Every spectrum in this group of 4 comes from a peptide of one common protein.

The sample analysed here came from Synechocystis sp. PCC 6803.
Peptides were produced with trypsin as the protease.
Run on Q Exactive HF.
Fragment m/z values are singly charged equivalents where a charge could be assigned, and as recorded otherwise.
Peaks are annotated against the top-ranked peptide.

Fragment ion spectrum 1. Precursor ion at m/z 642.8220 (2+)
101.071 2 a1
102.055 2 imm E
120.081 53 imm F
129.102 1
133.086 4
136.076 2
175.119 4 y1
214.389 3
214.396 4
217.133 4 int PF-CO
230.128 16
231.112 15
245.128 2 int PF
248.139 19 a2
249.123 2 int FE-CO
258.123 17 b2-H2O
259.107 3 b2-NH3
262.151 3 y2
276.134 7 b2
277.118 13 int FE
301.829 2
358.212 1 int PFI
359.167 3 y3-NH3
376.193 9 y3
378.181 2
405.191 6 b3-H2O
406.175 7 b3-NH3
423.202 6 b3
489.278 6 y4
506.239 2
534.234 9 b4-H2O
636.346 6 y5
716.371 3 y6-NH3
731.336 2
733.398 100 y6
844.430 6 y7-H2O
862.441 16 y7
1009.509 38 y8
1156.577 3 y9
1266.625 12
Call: QFFEPFINSR
Reliability: 0.99

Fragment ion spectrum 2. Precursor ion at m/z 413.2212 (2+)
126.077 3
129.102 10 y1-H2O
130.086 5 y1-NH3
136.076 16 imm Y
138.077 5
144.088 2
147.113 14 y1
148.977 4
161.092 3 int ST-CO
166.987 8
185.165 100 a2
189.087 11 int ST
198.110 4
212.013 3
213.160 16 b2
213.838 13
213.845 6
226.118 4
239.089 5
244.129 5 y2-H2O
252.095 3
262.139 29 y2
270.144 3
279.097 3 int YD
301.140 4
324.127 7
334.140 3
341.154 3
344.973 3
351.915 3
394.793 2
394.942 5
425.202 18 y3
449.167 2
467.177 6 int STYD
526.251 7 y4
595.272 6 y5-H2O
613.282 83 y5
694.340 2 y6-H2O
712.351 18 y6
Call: LVSTYDK
Reliability: 0.99

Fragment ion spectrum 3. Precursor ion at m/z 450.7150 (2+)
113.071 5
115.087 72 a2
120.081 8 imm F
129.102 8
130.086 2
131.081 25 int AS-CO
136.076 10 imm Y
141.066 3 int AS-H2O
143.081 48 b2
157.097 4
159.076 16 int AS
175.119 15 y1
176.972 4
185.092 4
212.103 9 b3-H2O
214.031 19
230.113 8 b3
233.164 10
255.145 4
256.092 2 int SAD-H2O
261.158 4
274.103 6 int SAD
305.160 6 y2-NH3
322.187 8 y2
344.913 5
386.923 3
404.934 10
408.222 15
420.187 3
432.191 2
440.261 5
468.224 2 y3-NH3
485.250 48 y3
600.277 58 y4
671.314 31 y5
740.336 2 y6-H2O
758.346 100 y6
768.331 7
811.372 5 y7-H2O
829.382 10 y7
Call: AASADYFR
Reliability: 0.99

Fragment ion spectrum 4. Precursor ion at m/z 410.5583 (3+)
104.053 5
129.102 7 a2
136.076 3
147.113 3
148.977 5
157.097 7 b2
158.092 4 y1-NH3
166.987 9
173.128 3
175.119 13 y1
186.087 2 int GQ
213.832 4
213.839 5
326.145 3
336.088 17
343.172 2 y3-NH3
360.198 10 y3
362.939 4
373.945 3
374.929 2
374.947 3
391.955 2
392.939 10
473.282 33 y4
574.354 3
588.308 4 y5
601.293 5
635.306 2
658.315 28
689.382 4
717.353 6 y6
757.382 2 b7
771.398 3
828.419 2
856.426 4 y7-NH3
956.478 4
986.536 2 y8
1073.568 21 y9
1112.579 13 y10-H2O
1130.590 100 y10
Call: VGSLREDIGQR
Reliability: 0.99

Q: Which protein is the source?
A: Phycobiliprotein ApcE (apcE, Q55544).

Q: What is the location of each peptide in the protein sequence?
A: AASADYFR (204-211), QFFEPFINSR (332-341), VGSLREDIGQR (672-682), LVSTYDK (726-732).

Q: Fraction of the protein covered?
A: They account for 36 of the protein's 896 residues (4%).